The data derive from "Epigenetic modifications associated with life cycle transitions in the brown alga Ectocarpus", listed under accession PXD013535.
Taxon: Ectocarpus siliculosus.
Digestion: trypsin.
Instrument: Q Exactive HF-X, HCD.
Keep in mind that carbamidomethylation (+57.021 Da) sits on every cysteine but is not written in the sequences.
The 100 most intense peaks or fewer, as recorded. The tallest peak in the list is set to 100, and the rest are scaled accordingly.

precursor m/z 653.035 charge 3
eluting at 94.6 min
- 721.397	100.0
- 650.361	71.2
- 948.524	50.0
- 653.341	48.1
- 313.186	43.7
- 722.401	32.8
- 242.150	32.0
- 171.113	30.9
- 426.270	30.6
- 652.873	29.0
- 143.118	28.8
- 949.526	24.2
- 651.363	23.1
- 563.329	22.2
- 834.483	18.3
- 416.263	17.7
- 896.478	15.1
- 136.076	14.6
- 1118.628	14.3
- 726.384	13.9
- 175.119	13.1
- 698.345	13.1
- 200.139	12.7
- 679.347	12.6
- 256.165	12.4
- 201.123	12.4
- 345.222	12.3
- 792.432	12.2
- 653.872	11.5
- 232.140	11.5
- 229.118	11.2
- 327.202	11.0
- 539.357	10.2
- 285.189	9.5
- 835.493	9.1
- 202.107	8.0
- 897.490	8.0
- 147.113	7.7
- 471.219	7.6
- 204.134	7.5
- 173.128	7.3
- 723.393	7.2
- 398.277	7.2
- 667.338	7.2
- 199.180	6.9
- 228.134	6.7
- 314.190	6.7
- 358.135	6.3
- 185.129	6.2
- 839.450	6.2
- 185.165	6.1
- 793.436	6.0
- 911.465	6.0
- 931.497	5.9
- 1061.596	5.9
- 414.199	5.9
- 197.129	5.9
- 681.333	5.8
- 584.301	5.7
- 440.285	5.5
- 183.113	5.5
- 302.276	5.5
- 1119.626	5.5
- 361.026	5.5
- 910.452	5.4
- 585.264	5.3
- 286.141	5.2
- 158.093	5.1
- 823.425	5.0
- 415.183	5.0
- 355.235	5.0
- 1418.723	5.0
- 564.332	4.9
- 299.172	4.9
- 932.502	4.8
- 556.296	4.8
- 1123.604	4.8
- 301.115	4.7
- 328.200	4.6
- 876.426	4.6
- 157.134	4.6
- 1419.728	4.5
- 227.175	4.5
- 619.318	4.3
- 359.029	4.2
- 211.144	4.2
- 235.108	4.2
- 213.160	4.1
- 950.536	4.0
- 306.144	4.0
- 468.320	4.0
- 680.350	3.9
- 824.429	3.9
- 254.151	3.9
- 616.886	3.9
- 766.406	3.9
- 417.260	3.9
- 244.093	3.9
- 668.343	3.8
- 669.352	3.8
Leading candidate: AVAAILGDQGINIASFALGR 0.99
Molecular formula: C87H145N25O26
Calculated mass: 1956.0793 Da
Bond coverage: 16 of 19
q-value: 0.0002
Protein: D-3-phosphoglycerate dehydrogenase (PDGH, D7FLK7)
Protein positions: 511-530
Protein's organism: Ectocarpus siliculosus
Measured neutral mass: 1956.083 Da
Order not shown by the fragments: A1-V2, G7-Q9
Assignments: 143.118 (a2) | 157.134 (internal-AI-CO) | 158.093 (y1-NH3) | 171.113 (b2) | 175.119 (y1) | 185.129 (internal-AI) | 199.180 (internal-IL-CO) | 200.139 (internal-IN-CO) | 227.175 (internal-IL) | 228.134 (internal-IN) | 232.140 (y2) | 235.108 (internal-SF) | 242.150 (b3) | 244.093 (internal-DQ) | 256.165 (internal-AAI) | 285.189 (a4) | 286.141 (internal-LGD) | 299.172 (internal-QGI) | 301.115 (internal-GDQ) | 306.144 (internal-ASF) | 313.186 (b4) | 314.190 (b4 isotope) | 328.200 (y3-NH3) | 345.222 (y3) | 355.235 (internal-VAAI) | 358.135 (internal-GDQG) | 398.277 (a5) | 414.199 (internal-LGDQ) | 416.263 (y4) | 426.270 (b5) | 539.357 (b6) | 563.329 (y5) | 564.332 (y5 isotope) | 650.361 (y6) | 651.363 (y6 isotope) | 721.397 (y7) | 722.401 (y7 isotope) | 766.406 (y15²⁺) | 834.483 (y8) | 835.493 (y8 isotope) | 839.450 (b9) | 896.478 (b10) | 931.497 (y9-NH3) | 932.502 (y9-NH3 isotope) | 948.524 (y9) | 949.526 (y9 isotope) | 950.536 (y9 2nd isotope) | 1061.596 (y10) | 1118.628 (y11) | 1119.626 (y11 isotope) | 1123.604 (b12) | 1418.723 (y14) | 1419.728 (y14 isotope)